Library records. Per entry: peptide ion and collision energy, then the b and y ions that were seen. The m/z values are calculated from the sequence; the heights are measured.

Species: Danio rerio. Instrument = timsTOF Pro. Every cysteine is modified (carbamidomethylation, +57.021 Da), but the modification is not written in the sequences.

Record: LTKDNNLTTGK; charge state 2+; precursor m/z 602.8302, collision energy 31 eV
1) 305.182   6353 (y3)
2) 406.230   1351 (y4)
3) 458.261   1351 (b4)
4) 519.314   6484 (y5)
5) 572.304   8110 (b5)
6) 633.357   3108 (y6)
7) 686.347   5811 (b6)
8) 747.400   3918 (y7)
9) 799.431   5405 (b7)
10) 862.427   10000 (y8)
11) 990.521   4866 (y9)
12) 1091.569   5947 (y10)

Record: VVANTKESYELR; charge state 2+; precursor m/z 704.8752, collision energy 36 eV
1) 199.144   6191 (b2)
2) 270.181   857 (b3)
3) 288.203   2476 (y2)
4) 384.224   6475 (b4)
5) 417.246   857 (y3)
6) 485.272   5239 (b5)
7) 580.309   7617 (y4)
8) 613.367   3713 (b6)
9) 667.341   8379 (y5)
10) 742.409   1333 (b7)
11) 796.384   10000 (y6)
12) 924.479   5903 (y7)
13) 992.505   1714 (b9)
14) 1025.526   4189 (y8)
15) 1121.547   3142 (b10)
16) 1139.569   2476 (y9)
17) 1210.606   4094 (y10)
18) 1234.631   2190 (b11)
19) 1309.675   1047 (y11)

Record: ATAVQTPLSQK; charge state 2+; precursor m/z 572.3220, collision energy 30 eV
1) 244.129   1344 (b3)
2) 275.171   1121 (y2)
3) 343.198   1261 (b4)
4) 362.203   3865 (y3)
5) 471.256   1316 (b5)
6) 475.287   812 (y4)
7) 572.304   2101 (b6)
8) 572.340   10000 (y5)
9) 669.357   308 (b7)
10) 673.388   5630 (y6)
11) 801.446   9355 (y7)
12) 900.515   980 (y8)
13) 971.552   700 (y9)

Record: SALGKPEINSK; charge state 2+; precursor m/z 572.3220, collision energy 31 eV
1) 272.160   1552 (b3)
2) 348.188   8623 (y3)
3) 457.277   7588 (b5)
4) 461.272   5518 (y4)
5) 590.314   7930 (y5)
6) 683.372   4312 (b7)
7) 687.367   10000 (y6)
8) 796.456   6553 (b8)
9) 815.462   1552 (y7)
10) 872.484   2241 (y8)
11) 985.568   2241 (y9)
12) 1056.605   8276 (y10)

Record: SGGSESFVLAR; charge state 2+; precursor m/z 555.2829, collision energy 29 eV
1) 289.114   3044 (b4)
2) 359.240   5869 (y3)
3) 458.309   6196 (y4)
4) 505.189   4131 (b6)
5) 605.377   6958 (y5)
6) 652.257   1087 (b7)
7) 692.409   10000 (y6)
8) 751.326   2174 (b8)
9) 821.452   3152 (y7)
10) 908.484   2827 (y8)
11) 965.505   1414 (y9)
12) 1022.527   1414 (y10)

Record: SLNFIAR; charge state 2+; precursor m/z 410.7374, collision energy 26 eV
1) 201.123   3831 (b2)
2) 246.156   3545 (y2)
3) 315.166   3333 (b3)
4) 359.240   10000 (y3)
5) 462.235   3120 (b4)
6) 506.309   7163 (y4)
7) 620.352   9077 (y5)
8) 646.356   1348 (b6)
9) 733.436   780 (y6)

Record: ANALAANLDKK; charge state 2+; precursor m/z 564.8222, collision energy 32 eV
1) 186.087   554 (b2)
2) 257.124   9409 (b3)
3) 275.208   4688 (y2)
4) 370.208   4907 (b4)
5) 390.235   5312 (y3)
6) 441.246   2067 (b5)
7) 503.319   3357 (y4)
8) 512.283   2362 (b6)
9) 617.362   4280 (y5)
10) 626.326   959 (b7)
11) 688.399   4097 (y6)
12) 759.436   10000 (y7)
13) 854.437   922 (b9)
14) 872.520   2546 (y8)
15) 943.557   2656 (y9)